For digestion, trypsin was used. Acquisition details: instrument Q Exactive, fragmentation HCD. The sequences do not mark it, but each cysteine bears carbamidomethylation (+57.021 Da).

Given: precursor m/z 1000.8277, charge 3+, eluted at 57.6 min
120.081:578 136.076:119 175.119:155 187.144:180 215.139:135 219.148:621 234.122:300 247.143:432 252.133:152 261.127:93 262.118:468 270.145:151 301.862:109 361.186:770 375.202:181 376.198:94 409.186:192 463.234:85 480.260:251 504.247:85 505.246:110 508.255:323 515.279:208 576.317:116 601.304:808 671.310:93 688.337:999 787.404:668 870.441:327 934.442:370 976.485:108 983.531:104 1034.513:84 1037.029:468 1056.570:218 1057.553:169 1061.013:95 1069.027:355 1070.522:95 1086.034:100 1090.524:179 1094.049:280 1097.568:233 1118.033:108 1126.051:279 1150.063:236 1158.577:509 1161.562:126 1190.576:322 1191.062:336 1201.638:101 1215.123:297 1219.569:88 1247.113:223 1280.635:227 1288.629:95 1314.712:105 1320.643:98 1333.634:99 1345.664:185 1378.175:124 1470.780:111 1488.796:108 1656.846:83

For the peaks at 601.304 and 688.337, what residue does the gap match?
The step is 87.033; serine (S) has residue mass 87.032 and matches it.

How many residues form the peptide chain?
25 residues long.

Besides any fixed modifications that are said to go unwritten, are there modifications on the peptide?
Yes, as follows: oxidation on M18.

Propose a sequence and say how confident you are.
VFNFIENPYRPVTFDNLM[Oxidation]VSPQNSR
P(correct): 0.99

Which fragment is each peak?
immonium F	120.081
immonium Y	136.076
y1+	175.119
a2+	219.148
internal FN-CO	234.122
b2+	247.143
internal LM[Oxidation]	261.127
internal FN	262.118
b3+	361.186
internal NFI	375.202
y3+	376.198
internal FNF	409.186
a4+	480.260
y4+	504.247
b4+	508.255
y5+	601.304
y6-NH3+	671.310
y6+	688.337
y7+	787.404
y8-CH4SO+	870.441
y8+	934.442
y9-CH4SO+	983.531
y18-CH4SO++	1037.029
y18++	1069.027
y19-CH4SO++	1094.049
y10-CH4SO+	1097.568
y19++	1126.051
y20-CH4SO++	1158.577
y10+	1161.562
y20++	1190.576
y21++	1247.113
b10+	1280.635
y22++	1320.643

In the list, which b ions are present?
b2, b3, b4 and b10.

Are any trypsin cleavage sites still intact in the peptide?
Count: 0.

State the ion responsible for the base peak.
You are looking at y6+ at m/z 688.337, which corresponds to the last 6 residues (SPQNSR), charge 1+.

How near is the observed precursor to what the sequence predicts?
The calculated m/z comes out at 1000.8273, for an error of +0.4 ppm.